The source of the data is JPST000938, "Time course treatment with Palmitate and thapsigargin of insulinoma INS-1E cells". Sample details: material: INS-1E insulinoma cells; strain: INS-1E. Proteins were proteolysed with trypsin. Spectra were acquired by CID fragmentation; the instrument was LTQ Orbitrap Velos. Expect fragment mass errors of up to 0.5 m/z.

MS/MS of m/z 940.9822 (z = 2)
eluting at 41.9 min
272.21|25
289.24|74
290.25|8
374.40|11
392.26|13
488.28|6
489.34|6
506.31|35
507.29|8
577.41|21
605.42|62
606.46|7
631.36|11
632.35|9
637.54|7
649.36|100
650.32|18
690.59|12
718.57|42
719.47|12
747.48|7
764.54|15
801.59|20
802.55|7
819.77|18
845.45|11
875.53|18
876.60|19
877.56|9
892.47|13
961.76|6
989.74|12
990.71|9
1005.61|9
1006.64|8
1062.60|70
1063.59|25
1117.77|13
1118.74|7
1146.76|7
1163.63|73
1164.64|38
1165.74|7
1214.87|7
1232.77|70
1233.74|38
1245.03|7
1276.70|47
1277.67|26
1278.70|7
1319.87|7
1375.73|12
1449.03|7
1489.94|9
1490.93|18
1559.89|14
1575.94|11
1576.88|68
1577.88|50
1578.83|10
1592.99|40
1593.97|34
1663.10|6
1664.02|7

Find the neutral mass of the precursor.
The m/z less the proton mass (1.00728), all multiplied by 2, is 1879.950 Da.

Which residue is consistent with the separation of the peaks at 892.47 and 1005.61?
The residue matching the gap of 113.14 is leucine or isoleucine (L/I), residue mass 113.08.

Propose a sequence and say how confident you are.
1. [+304.2054]-SNVLTGLQDSSADNR, firm, 99%

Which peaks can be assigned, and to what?
272.21 = y2-NH3, 289.24 = y2, 392.26 = b1, 488.28 = b2-H2O, 489.34 = b2-NH3, 506.31 = b2, 507.29 = b2+i, 577.41 = a3, 605.42 = b3, 606.46 = b3+i, 631.36 = y6-H2O, 649.36 = y6, 650.32 = y6+i, 690.59 = a4, 718.57 = b4, 719.47 = b4+i, 747.48 = y7-NH3, 764.54 = y7, 801.59 = b5-H2O, 819.77 = b5, 875.53 = y8-NH3, 876.60 = b6, 877.56 = b6+i, 892.47 = y8, 961.76 = a7, 989.74 = b7, 990.71 = b7+i, 1005.61 = y9, 1062.60 = y10, 1063.59 = y10+i, 1117.77 = b8, 1118.74 = b8+i, 1163.63 = y11, 1164.64 = y11+i, 1214.87 = b9-H2O, 1232.77 = b9, 1233.74 = b9+i, 1276.70 = y12, 1277.67 = y12+i, 1319.87 = b10, 1375.73 = y13, 1489.94 = y14, 1575.94 = b13-NH3, 1592.99 = b13, 1593.97 = b13+i